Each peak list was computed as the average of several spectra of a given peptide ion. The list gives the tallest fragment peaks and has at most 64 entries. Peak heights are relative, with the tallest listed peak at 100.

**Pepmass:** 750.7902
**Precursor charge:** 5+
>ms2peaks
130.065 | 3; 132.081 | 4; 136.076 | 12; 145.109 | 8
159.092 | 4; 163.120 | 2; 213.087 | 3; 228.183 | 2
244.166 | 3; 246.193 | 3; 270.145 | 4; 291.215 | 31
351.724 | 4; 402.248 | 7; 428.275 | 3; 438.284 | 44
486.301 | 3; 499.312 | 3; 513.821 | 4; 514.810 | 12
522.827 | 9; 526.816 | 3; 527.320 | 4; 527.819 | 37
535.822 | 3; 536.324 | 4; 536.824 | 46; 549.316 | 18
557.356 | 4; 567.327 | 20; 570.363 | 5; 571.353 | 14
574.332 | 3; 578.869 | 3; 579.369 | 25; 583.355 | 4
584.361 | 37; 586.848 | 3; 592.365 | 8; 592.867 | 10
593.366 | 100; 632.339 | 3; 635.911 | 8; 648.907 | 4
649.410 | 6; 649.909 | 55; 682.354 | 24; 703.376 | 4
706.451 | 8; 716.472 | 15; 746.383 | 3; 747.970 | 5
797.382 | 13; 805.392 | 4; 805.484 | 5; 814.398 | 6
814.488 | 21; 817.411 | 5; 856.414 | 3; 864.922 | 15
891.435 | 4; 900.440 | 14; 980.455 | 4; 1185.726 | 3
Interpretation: [+144.1021]-WLK[+144.1021]PTGTLLITDYC[+57.0215]ATEK[+144.1021]ENWDDEFK[+144.1021]
Confidence in the match: high
Modifications: an iTRAQ 4-plex tag on the N-terminus, an iTRAQ 4-plex tag on K3, carbamidomethylation on C14, an iTRAQ 4-plex tag on K18 and an iTRAQ 4-plex tag on K26 | Explained intensity: 77% | Cleavages seen: 16 of 25 | From protein: Phosphoethanolamine N-methyltransferase (PMT, Q8IDQ9) | Protein positions: 148-173
Assigned peaks: 291.215 = y1+; 438.284 = y2+; 567.327 = y3+; 682.354 = y4+; 797.382 = y5+; 814.398 = y10++; 864.922 = y11++; 900.440 = y12++; 980.455 = y13++; 716.472 = b3+; 486.301 = b6++; 536.824 = b7++; 1185.726 = b8+; 593.366 = b8++; 649.909 = b9++; 706.451 = b10++; 814.488 = b12++; 549.316 = y3-H2O+; 805.392 = y10-H2O++; 856.414 = y11-NH3++; 891.435 = y12-H2O++; 527.819 = b7-H2O++; 584.361 = b8-H2O++; 747.970 = b11-H2O++; 805.484 = b12-H2O++; 402.248 = EK[+144.1021] internal; 574.332 = ATEK[+144.1021] internal; 583.355 = PTGTLL internal; 632.339 = TEK[+144.1021]E internal; 136.076 = Y immonium; 159.092 = W immonium; 145.109 = cleaved tag

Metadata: In terms of species, the sample is from Plasmodium falciparum. Ions fragmented via HCD.